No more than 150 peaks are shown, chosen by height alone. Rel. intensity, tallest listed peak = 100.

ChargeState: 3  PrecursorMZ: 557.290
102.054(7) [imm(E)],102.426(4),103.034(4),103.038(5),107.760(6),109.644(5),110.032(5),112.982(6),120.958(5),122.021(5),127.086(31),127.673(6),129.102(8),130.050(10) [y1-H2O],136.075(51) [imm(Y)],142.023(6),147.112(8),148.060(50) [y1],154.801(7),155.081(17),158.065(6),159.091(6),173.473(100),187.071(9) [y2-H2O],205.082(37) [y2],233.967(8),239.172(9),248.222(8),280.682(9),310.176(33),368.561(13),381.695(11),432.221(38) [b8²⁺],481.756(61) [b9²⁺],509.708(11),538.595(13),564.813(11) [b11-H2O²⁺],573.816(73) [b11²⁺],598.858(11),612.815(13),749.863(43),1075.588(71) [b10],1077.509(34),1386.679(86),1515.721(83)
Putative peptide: TPDKVNHAVLAVGYGE [highly likely]
PTMs: none
Molecular formula: C74H116N20O24
Intensity explained: 40%
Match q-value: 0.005
Source protein: Pro-cathepsin H (CTSH, P09668)
Residues: 275-290
Measured neutral mass: 1668.848 Da

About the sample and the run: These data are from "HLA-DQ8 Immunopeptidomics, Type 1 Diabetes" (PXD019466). The origin of the sample is Homo sapiens. Sample details: material: B lymphoblastoid cells (EBV-transformed), HLA-DQ8 immunopurified peptides; extract: anti-HLA-DQ immunoaffinity, acid elution. Keep in mind that nobody digested this sample with a protease before measuring it. Measured on Orbitrap Fusion.